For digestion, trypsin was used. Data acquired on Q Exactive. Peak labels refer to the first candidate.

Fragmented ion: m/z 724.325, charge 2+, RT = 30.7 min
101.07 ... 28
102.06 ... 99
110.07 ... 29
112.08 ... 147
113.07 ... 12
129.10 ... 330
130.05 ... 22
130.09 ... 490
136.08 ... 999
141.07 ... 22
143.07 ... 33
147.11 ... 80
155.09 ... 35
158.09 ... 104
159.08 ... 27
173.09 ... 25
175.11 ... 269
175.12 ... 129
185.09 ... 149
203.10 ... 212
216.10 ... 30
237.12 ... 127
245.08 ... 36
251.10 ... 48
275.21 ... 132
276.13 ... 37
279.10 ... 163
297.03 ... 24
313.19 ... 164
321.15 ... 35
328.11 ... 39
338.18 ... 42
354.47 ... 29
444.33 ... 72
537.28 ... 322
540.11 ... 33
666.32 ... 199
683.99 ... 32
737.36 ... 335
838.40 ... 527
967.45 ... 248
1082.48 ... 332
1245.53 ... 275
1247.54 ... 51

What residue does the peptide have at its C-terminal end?
Arginine [R].

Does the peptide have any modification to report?
Modifications to report: none.

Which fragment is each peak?
175.12: y1 +R, 338.18: y2 +Y, 537.28: y4 +AQ, 666.32: y5 +E, 737.36: y6 +A, 838.40: y7 +T, 967.45: y8 +E, 1082.48: y9 +D, 1245.53: y10 +Y, 203.10: b2 +TT, 158.09: y1-NH3, 321.15: y2-NH3, 185.09: b2-H2O, 175.11: a2, 173.09: TA internal, 245.08: DE internal, 251.10: YD-CO internal, 279.10: YD internal, 101.07: imm(Q), 102.06: imm(E), 136.08: imm(Y)

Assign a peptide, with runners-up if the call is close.
TTYDETAEAQYR
Conf.: 99%
Other candidates: none found